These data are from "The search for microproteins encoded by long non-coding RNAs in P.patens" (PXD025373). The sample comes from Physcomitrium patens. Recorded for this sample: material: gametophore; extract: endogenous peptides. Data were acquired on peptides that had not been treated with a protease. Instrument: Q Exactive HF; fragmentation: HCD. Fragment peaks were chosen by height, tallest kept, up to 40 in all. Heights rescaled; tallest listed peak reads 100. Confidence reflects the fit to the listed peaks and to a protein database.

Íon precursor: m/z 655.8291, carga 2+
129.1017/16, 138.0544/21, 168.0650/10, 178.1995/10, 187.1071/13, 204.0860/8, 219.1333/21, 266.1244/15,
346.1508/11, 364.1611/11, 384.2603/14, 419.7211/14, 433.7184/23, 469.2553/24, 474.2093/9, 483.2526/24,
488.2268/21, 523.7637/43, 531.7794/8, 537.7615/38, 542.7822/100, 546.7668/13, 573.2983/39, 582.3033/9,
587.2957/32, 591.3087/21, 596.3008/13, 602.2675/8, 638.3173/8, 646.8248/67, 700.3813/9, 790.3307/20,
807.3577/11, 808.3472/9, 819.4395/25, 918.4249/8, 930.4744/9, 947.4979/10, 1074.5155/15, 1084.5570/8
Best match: EPHQGAGMKGVVT
ID confidence: 0.99
Could also be: -
Chemical formula: C55H91N17O18S
Intensity explained: 65%
Source protein: Plastocyanin, chloroplastic (PETE, Q9SXW9)
Protein positions: 154-166
Taxon: Physcomitrium patens
Marked peaks: 542.7822 is y11^2; 646.8248 is precursor-H2O^2; 537.7615 is b11-H2O^2; 587.2957 is b12-H2O^2; 819.4395 is y9; 488.2268 is b10-H2O^2; 219.1333 is y2; 591.3087 is y12^2; 790.3307 is b8-H2O; 1074.5155 is b11-H2O; 266.1244 is internal HQ; 384.2603 is internal KGVV; 596.3008 is b12^2; 546.7668 is b11^2; 346.1508 is b3-H2O; 364.1611 is b3; 947.4979 is y10; 930.4744 is y10-NH3; 808.3472 is b8; 474.2093 is b4-H2O; 582.3033 is y12-H2O^2; 1084.5570 is y11; 602.2675 is b6-H2O; 918.4249 is b9-H2O